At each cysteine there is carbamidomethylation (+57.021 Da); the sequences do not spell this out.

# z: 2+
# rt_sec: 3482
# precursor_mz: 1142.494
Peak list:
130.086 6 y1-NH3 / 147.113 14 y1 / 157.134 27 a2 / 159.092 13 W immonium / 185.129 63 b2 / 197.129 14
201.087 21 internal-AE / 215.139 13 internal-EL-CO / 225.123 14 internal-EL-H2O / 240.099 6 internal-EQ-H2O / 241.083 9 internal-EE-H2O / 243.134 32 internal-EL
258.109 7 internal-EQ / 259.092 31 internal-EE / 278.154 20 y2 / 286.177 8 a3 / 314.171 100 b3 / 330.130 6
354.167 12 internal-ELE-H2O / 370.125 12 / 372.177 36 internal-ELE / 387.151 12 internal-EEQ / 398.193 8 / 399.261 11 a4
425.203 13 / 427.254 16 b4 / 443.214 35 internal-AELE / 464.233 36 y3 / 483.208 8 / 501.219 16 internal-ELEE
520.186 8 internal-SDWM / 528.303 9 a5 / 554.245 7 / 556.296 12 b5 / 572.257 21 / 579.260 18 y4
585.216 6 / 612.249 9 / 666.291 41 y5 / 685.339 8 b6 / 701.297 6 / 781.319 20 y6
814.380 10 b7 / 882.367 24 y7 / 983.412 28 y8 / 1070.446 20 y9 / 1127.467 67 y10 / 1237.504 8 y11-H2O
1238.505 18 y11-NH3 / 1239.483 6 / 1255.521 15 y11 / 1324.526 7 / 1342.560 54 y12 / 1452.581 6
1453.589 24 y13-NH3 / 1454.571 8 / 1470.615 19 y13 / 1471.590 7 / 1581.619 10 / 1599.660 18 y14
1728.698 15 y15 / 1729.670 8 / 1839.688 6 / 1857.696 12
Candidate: IAELEEEQSQGSTTN(deam)SDWMK
How sure: 90%
Other contenders: none in contention
PTMs: deamidation on N15
Elemental formula: C94H146N24O40S
Matched intensity: 85%
Cleavages seen: 18 of 19
Taxon: Homo sapiens
Observed mass: 2282.973 Da
Residues whose order the peaks leave open: I1-A2

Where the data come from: Origin (species): Homo sapiens. The sample: clinical group: histologically normal; time: adult; material: retina; extract: basic reversed-phase peptide fractionation; method: basic reversed-phase fractionation, LTQ Orbitrap Elite; fraction: 20. Proteins were subjected to digestion with trypsin. Fragmentation by HCD.